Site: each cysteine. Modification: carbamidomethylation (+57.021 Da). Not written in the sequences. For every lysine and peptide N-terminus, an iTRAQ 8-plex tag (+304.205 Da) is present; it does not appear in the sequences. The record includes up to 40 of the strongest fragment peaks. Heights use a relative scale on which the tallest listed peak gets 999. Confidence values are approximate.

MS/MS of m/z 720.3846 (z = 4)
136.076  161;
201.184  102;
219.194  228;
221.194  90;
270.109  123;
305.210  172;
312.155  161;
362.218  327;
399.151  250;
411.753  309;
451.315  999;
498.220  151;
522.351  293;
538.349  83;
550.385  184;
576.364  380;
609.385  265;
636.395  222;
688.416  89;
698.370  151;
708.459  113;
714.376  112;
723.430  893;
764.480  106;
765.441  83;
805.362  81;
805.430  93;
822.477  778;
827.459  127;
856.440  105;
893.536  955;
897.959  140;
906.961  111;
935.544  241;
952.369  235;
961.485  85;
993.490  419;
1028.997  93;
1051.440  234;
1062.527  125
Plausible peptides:
1) GTLFVAPGDEVYSGM[+15.9949]VIGENAK (90%)
Chemical formula: C114[13C]14H204N30[15N]2O40S
Theoretical neutral mass: 2877.5044 Da
Intensity explained: 57%
Backbone bonds with an ion: 9 of 21
Source protein: Tr-type G domain-containing protein (PTTT1_LOCUS16982, A0A8J9S732)
Position in protein: 548-569
Measured neutral mass: 2877.509 Da
Marked peaks: y1 = 451.315; b6 = 893.536; b4 = 723.430; y16^2+ = 993.490; b3 = 576.364; y2 = 522.351; internal PGDE = 399.151; y6 = 935.544; y3 = 636.395; whole tag = 305.210; immonium Y = 136.076; internal PGDEV = 498.220; internal PGD = 270.109; y5-NH3 = 805.430; y17^2+ = 1028.997; y16-CH4SO^2+ = 961.485; y4 = 765.441

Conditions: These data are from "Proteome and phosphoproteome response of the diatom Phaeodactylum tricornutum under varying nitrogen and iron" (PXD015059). Source organism: Phaeodactylum tricornutum. Recorded for this sample: material: cells. Digestion protease: trypsin. Acquisition instrument: LTQ Orbitrap Velos.